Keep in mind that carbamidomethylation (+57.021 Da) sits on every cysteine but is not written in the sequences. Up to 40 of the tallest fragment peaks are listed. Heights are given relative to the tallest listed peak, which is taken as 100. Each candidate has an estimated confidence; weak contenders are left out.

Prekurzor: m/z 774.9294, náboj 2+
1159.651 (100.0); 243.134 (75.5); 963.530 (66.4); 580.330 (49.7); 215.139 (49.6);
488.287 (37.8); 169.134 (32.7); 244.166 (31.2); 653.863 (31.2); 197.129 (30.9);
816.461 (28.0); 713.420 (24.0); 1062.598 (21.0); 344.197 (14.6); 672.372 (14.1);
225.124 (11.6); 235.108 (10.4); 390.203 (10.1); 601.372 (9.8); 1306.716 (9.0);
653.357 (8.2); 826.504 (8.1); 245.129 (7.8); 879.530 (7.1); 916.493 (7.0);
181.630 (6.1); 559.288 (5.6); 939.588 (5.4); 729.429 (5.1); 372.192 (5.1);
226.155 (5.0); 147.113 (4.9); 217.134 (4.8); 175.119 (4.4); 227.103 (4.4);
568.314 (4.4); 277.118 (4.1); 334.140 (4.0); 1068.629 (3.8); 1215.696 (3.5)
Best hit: ELFPVFSQLPFPK
Probability: 99%
Modified residues: none
Elemental formula: C78H113N15O18
Monoisotopic mass: 1547.8388 Da
Explained intensity: 88%
Protein match: Bombesin receptor-activated protein C6orf89 homolog isoform X1 (C1H6orf89, A0A9J7JAN4)
Protein's organism: Cricetulus griseus
Neutral mass: 1547.844 Da
Residues the ladder does not order: E1-L2, P10-F11
Peak identities:
1159.651 (100.0) [y10]; 243.134 (75.5) [b2]; 963.530 (66.4) [y8]; 580.330 (49.7) [y10 2+]; 215.139 (49.6) [a2];
488.287 (37.8) [y4]; 169.134 (32.7) [internal PV-CO]; 244.166 (31.2) [y2]; 653.863 (31.2) [y11 2+]; 197.129 (30.9) [internal PV];
816.461 (28.0) [y7]; 713.420 (24.0) [?]; 1062.598 (21.0) [y9]; 344.197 (14.6) [internal FPV]; 672.372 (14.1) [internal PVFSQL];
225.124 (11.6) [b2-H2O]; 235.108 (10.4) [internal FS]; 390.203 (10.1) [b3]; 601.372 (9.8) [y5]; 1306.716 (9.0) [y11];
653.357 (8.2) [?]; 826.504 (8.1) [?]; 245.129 (7.8) [internal FP]; 879.530 (7.1) [?]; 916.493 (7.0) [?];
181.630 (6.1) [?]; 559.288 (5.6) [internal PVFSQ]; 939.588 (5.4) [?]; 729.429 (5.1) [y6]; 372.192 (5.1) [b3-H2O];
226.155 (5.0) [y2-H2O]; 147.113 (4.9) [y1]; 217.134 (4.8) [internal FP-CO]; 175.119 (4.4) [?]; 227.103 (4.4) [?];
568.314 (4.4) [b5-H2O]; 277.118 (4.1) [?]; 334.140 (4.0) [?]; 1068.629 (3.8) [?]; 1215.696 (3.5) [?]
Probably co-isolated: EGFFELIPQDLIK, 2+, precursor 774.92. Ions: b3 334.140, y6 713.420, y7 826.504, y8 939.588, y9 1068.629, y10 1215.696

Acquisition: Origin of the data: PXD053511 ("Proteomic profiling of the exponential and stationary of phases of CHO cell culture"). The sample material stems from Cricetulus griseus. Sample conditions: strain: CHO-K1GS (non-antibody producing); material: cell pellet; medium: CD FortiCHO with 4 mM L-glutamine; treatment: cycloheximide before harvest; dose: 100 µg/ml for 5 min; time: 96 h (exponential phase). The proteins had been digested by trypsin. Spectra from Orbitrap Eclipse, fragmentation method HCD.